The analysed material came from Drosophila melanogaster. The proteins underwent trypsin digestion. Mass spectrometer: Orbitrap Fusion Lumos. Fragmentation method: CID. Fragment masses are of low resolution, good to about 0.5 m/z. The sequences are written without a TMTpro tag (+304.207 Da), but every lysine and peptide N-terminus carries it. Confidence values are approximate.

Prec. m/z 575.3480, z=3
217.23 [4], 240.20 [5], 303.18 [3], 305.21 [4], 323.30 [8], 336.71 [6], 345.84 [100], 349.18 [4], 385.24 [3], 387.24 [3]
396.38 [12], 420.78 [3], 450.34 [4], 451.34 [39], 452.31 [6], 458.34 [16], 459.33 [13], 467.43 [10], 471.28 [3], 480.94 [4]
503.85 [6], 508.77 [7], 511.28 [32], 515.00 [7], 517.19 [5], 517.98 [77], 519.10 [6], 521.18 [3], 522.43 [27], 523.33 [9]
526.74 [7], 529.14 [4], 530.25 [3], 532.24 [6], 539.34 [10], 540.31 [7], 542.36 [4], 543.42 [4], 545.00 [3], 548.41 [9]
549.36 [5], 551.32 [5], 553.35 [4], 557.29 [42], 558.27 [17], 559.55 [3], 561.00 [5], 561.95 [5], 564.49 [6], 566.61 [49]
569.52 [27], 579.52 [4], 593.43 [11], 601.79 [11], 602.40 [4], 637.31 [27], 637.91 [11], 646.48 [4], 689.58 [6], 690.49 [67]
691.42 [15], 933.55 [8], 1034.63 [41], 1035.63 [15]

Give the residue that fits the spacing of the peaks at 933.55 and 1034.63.
Gap: 101.08 | Match: threonine (T) | Residue mass: 101.05

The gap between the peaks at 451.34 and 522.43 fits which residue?
Peak-to-peak difference 71.09; matches alanine (A), residue mass 71.04.

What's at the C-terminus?
Residue: lysine (K).

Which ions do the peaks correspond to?
345.84 y4²⁺, 396.38 y5²⁺, 451.34 y1, 452.31 y1 iso1, 458.34 b5-H2O²⁺, 467.43 b5²⁺, 517.98 b6²⁺, 522.43 y2, 523.33 y2 iso1, 557.29 b7-H2O²⁺, 566.61 b7²⁺, 569.52 p-H2O³⁺, 593.43 y3, 601.79 b8²⁺, 646.48 b3, 690.49 y4, 691.42 y4 iso1, 933.55 b5, 1034.63 b6, 1035.63 b6 iso1

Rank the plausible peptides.
#1 ELVTWTPAAK [almost certain, 99%]

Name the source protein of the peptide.
Nucleoside diphosphate kinase (awd, P08879), residues 139 to 148.

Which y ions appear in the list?
y1, y2, y3, y4 and y5.

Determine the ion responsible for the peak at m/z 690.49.
Assignment for m/z 690.49: y4, i.e. the last 4 residues (PAAK), charge 1+.

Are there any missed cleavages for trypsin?
No missed cleavages.